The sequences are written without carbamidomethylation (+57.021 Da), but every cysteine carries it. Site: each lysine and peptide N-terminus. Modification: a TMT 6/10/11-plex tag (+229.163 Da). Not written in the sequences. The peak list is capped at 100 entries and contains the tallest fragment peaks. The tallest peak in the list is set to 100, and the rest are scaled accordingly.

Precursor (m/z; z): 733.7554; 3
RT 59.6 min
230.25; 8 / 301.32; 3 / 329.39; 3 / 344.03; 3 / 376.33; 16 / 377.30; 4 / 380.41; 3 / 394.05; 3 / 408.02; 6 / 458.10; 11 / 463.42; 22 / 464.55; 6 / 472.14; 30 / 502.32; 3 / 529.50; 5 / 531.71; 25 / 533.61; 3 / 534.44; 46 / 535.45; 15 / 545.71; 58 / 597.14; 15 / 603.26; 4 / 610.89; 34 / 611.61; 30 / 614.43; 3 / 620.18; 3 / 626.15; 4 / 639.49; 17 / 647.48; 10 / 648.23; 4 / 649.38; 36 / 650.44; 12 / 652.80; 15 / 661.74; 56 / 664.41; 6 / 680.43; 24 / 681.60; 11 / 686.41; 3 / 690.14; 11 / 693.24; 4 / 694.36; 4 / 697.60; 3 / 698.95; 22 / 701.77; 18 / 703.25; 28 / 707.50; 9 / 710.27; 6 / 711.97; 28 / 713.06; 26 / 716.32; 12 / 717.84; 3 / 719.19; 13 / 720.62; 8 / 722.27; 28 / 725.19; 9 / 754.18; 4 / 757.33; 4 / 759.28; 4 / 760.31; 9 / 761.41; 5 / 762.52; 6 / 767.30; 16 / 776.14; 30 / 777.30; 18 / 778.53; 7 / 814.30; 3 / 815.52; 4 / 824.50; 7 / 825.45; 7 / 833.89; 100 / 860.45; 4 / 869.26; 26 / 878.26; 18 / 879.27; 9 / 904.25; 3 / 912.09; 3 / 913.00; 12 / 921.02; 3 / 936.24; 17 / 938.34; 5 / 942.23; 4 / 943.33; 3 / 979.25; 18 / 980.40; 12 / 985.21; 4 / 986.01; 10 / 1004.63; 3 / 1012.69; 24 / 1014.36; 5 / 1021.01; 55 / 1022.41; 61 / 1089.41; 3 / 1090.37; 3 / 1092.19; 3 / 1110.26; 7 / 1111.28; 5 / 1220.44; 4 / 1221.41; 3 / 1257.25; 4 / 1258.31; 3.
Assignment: VKQQFMTTQDASK [0.99]
Mods: only the fixed ones
Matched intensity: 43%
Cleavages seen: 11 of 12
Source protein: Secretagogin (SCGN, O76038)
Position in protein: 62-74
Precursor neutral mass: 2198.244 Da
Residues whose order the peaks leave open: none
Fragment ions:
376.33  y1
377.30  y1 iso1
463.42  y2
464.55  y2 iso1
472.14  b4^2+
534.44  y3
535.45  y3 iso1
545.71  b5^2+
610.89  b6^2+
649.38  y4
650.44  y4 iso1
661.74  b7^2+
686.41  b2
711.97  b8^2+
757.33  y11^2+
760.31  y5-NH3
761.41  y5-NH3 iso1
776.14  b9^2+
833.89  b10^2+
869.26  b11^2+
878.26  y6
879.27  y6 iso1
936.24  y12^2+

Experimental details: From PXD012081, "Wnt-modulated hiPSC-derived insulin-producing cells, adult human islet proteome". Taxon: Homo sapiens. Sample conditions: run type: fraction series; material: hiPSC-derived pancreatic endocrine cells and adult pancreatic islets (mixed in TMT pool); extract: basic pH reversed-phase peptide fraction. Protein digestion was performed with trypsin. Fragment spectra were generated by CID and measured on Orbitrap Fusion. Fragment tolerance: 0.5 m/z.